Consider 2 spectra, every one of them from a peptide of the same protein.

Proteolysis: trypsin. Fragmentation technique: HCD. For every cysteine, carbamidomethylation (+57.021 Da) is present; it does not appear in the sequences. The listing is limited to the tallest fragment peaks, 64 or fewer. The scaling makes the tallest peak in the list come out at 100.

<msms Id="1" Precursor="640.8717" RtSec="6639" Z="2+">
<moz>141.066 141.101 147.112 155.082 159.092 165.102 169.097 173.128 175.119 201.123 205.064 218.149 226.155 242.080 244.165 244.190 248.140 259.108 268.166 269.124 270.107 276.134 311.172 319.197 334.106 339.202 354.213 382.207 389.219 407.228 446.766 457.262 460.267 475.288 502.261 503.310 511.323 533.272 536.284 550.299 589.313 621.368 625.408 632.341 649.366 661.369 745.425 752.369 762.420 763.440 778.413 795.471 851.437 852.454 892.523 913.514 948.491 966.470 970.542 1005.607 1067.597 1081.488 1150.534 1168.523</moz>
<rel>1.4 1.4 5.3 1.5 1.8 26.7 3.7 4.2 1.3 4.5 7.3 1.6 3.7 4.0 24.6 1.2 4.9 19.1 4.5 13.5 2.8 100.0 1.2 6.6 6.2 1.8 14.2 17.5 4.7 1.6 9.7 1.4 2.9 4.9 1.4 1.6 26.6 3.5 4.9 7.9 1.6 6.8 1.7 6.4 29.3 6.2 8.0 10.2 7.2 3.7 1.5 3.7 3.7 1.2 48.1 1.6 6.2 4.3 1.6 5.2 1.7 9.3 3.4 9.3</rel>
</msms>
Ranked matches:
  FQIPGNIPAVPK (0.99)
Annotation: int PA-CO = 141.101, y1 = 147.112, int PG = 155.082, int PA = 169.097, y2-H2O = 226.155, y2 = 244.165, a2 = 248.140, b2-NH3 = 259.108, int IPG = 268.166, int PGN = 269.124, b2 = 276.134, int QIP = 339.202, int IPGN = 382.207, b3 = 389.219, y9^2 = 446.766, y10^2 = 503.310, y5 = 511.323, int PGNIPA = 550.299, y8 = 795.471, y9 = 892.523, y10 = 1005.607
Looks chimeric with: M[+15.9949]GEWTWGVTAK, 2+, precursor 641.30. Ions: b2 = 205.064, y2 = 218.149, y3 = 319.197, b3 = 334.106, y5 = 475.288, y6 = 661.369, y8 = 948.491

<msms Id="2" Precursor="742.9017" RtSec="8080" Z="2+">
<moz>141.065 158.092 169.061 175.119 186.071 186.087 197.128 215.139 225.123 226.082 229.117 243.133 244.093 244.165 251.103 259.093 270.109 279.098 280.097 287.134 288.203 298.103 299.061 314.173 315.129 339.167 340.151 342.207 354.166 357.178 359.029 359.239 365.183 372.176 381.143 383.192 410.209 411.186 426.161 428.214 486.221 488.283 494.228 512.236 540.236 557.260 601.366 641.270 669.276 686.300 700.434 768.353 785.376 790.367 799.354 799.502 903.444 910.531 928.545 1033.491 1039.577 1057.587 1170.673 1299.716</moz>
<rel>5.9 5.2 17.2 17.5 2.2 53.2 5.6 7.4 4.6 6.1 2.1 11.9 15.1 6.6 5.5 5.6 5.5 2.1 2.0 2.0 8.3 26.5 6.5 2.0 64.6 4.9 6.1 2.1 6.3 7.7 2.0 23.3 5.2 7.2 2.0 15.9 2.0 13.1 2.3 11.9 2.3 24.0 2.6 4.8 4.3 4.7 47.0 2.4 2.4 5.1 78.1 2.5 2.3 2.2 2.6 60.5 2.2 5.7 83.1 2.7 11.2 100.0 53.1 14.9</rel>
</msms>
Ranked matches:
  ANELEEVVLEAIR (0.99)
Annotation: a2 = 158.092, b2-NH3 = 169.061, y1 = 175.119, b2 = 186.087, int EL-CO = 215.139, int EL-H2O = 225.123, int NE-H2O = 226.082, int EV = 229.117, int EL = 243.133, int NE = 244.093, int EE = 259.093, a3 = 287.134, y2 = 288.203, b3-NH3 = 298.103, int LEA = 314.173, b3 = 315.129, int NEL-H2O = 339.167, int ELE-H2O = 354.166, int NEL = 357.178, y3 = 359.239, int ELE = 372.176, b4-NH3 = 411.186, b4 = 428.214, int NELE = 486.221, y4 = 488.283, b5 = 557.260, y5 = 601.366, b6-NH3 = 669.276, b6 = 686.300, y6 = 700.434, y7 = 799.502, y8-H2O = 910.531, y8 = 928.545, y9-H2O = 1039.577, y9 = 1057.587, y10 = 1170.673, y11 = 1299.716

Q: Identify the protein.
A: Outer membrane efflux protein (tolC, Q6MP65, Bdellovibrio bacteriovorus).

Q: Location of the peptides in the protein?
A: ANELEEVVLEAIR (181-193), FQIPGNIPAVPK (278-289).

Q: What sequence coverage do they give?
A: Covered: 25 of 494 residues = 5%.